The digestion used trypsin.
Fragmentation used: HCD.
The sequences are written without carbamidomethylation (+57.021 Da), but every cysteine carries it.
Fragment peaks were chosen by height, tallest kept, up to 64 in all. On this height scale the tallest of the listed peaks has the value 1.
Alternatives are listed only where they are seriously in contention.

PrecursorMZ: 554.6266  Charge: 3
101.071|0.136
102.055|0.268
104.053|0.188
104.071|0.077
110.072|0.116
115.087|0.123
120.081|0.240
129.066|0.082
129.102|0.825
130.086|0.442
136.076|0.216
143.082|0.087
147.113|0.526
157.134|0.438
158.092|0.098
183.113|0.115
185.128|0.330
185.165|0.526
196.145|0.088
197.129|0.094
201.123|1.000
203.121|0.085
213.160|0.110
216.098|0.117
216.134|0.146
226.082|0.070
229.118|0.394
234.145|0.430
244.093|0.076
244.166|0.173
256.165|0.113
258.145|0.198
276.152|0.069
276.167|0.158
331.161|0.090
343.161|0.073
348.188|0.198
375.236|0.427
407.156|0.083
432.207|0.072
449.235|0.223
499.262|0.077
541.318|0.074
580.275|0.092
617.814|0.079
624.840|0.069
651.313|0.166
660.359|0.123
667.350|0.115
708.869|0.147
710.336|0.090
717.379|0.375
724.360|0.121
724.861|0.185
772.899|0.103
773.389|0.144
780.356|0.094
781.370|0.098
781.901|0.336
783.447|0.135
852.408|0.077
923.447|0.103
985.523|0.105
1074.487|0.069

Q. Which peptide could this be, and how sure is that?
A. VENAARKLEAMTNSK
Certainty: near certain, 99%

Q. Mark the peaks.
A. 102.06 [immonium E], 104.05 [immonium M], 115.09 [AA-CO internal], 129.10 [y1-H2O], 130.09 [y1-NH3], 143.08 [AA internal], 147.11 [y1], 201.12 [a2], 216.10 [TN internal], 216.13 [y2-H2O], 226.08 [EN-H2O internal], 229.12 [b2], 234.15 [y2], 244.09 [EN internal], 331.16 [y3-NH3], 343.16 [b3], 348.19 [y3], 432.21 [y4-NH3], 449.24 [y4], 580.28 [y5], 624.84 [y11++], 651.31 [y6], 660.36 [y12++], 708.87 [y13-NH3++], 717.38 [y13++], 772.90 [y14-H2O++], 773.39 [y14-NH3++], 780.36 [y7], 781.90 [y14++]

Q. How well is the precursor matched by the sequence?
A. With a calculated m/z of 554.6262, the error comes to +0.8 ppm.

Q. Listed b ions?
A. b2 and b3.